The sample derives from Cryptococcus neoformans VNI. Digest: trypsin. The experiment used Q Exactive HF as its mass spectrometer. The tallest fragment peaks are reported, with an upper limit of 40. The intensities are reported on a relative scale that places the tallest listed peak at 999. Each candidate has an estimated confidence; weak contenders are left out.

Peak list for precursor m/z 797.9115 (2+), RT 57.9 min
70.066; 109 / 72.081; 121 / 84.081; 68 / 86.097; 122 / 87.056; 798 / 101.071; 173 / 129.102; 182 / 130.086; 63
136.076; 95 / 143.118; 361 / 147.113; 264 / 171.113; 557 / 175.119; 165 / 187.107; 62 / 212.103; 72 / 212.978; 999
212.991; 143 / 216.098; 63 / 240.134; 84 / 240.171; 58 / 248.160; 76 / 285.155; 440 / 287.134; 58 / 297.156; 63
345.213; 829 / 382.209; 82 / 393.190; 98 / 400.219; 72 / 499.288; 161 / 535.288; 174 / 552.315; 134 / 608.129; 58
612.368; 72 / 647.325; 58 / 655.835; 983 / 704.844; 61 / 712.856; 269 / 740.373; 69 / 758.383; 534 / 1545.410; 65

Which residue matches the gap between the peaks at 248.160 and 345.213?
The observed gap, 97.053, agrees with the residue mass of proline (P), 97.053.

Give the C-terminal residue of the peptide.
K (lysine).

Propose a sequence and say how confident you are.
GLNPGLYDKYEPTK [almost certain, 99%]

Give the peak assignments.
imm P at 70.066, imm K-NH3 at 84.081, imm L/I at 86.097, imm N at 87.056, y1-H2O at 129.102, y1-NH3 at 130.086, imm Y at 136.076, a2 at 143.118, y1 at 147.113, b2 at 171.113, int NP at 212.103, y2 at 248.160, b3 at 285.155, y3 at 345.213, b4 at 382.209, b6-NH3 at 535.288, b6 at 552.315, y11-NH3++ at 647.325, y11++ at 655.835, y12++ at 712.856

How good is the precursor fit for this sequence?
Computed m/z 797.9092, giving +2.9 ppm error.

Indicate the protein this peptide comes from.
Glucosidase 2 subunit beta (CNAG_00461, J9VEU9), residues 38 to 51.